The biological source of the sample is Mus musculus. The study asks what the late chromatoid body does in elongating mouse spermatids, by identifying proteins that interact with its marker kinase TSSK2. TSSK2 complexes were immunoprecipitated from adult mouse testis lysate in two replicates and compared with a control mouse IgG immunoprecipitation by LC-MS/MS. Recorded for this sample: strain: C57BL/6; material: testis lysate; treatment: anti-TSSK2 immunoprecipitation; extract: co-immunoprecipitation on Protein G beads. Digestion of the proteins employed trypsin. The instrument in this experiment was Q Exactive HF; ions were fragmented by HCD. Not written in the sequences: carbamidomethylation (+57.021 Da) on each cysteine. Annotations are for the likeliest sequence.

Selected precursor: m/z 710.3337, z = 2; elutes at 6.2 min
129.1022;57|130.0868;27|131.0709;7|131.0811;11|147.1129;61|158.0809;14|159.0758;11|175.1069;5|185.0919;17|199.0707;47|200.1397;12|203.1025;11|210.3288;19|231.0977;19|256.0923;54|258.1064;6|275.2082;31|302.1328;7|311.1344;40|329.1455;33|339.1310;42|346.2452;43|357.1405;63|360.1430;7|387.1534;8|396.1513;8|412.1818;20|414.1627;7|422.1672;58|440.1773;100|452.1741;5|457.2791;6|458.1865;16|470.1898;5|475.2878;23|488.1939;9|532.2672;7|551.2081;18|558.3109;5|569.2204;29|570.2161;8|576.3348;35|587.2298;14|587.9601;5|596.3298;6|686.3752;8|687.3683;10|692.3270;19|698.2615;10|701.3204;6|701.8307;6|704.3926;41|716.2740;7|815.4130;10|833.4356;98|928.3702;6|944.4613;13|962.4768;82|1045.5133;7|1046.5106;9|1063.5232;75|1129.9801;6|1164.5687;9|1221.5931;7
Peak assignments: y1-H2O (129.1022); y1-NH3 (130.0868); int(GT-CO) (131.0811); y1 (147.1129); int(GT) (159.0758); int(TT-CO) (175.1069); int(TT-H2O) (185.0919); b2 (199.0707); int(AK) (200.1397); int(TT) (203.1025); int(TE) (231.0977); b3 (256.0923); int(EQ) (258.1064); y2 (275.2082); int(TEA) (302.1328); a4 (329.1455); b4-H2O (339.1310); y3 (346.2452); b4 (357.1405); int(EEQ) (387.1534); b5-H2O (440.1773); y4-H2O (457.2791); b5 (458.1865); y4 (475.2878); y9++ (532.2672); b6-H2O (569.2204); y5 (576.3348); b6 (587.2298); y6-H2O (686.3752); y6-NH3 (687.3683); b7-H2O (698.2615); p-H2O++ (701.3204); y6 (704.3926); b7 (716.2740); y7 (833.4356); y8-H2O (944.4613); y8 (962.4768); y9-H2O (1045.5133); y9-NH3 (1046.5106); y9 (1063.5232); y10 (1164.5687); y11 (1221.5931)
Ranking:
1) TN[-17.0265]GTTEEQTEAKK (75%)
2) something else (25%)